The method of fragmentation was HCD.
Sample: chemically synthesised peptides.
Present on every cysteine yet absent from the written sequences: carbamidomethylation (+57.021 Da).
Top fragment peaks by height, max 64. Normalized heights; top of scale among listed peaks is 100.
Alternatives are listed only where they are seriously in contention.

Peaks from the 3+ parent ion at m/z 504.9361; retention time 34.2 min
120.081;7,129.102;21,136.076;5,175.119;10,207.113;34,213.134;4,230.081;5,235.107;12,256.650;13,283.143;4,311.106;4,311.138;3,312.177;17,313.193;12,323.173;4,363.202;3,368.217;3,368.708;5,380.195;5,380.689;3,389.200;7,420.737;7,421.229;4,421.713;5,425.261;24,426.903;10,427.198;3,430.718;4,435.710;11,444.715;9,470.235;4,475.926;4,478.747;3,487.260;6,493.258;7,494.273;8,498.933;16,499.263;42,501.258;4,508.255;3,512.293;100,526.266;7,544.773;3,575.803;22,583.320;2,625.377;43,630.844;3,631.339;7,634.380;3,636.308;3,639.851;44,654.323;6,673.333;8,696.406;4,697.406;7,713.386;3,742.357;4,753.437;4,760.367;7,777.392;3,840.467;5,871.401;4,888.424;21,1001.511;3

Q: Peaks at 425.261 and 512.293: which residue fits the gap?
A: The spacing of 87.032 matches serine (S), whose residue mass is 87.032.

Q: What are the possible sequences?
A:
- SFKYFSQLSIHR [high]

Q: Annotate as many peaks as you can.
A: F immonium (120.081), Y immonium (136.076), y(1) (175.119), a(2) (207.113), y(3)^2 (213.134), b(2) (235.107), y(4)^2 (256.650), int YF-28 (283.143), int YF (311.138), y(2) (312.177), y(5)^2 (313.193), b(3) (363.202), y(6)-18^2 (368.217), y(6)-17^2 (368.708), b(6)^2 (380.689), y(7)^2 (420.737), y(3) (425.261), y(10)^3 (426.903), b(7)-18^2 (435.710), b(7)^2 (444.715), y(11)^3 (475.926), y(8)^2 (494.273), precursor-18^3 (498.933), precursor-17^3 (499.263), b(8)^2 (501.258), b(4)-18 (508.255), y(4) (512.293), b(4) (526.266), b(9)^2 (544.773), y(9)^2 (575.803), y(5) (625.377), y(10)-18^2 (630.844), y(10)-17^2 (631.339), y(10)^2 (639.851), b(5) (673.333), y(11)^2 (713.386), b(6)-18 (742.357), y(6) (753.437), b(6) (760.367), y(7) (840.467), b(7)-17 (871.401), b(7) (888.424), b(8) (1001.511)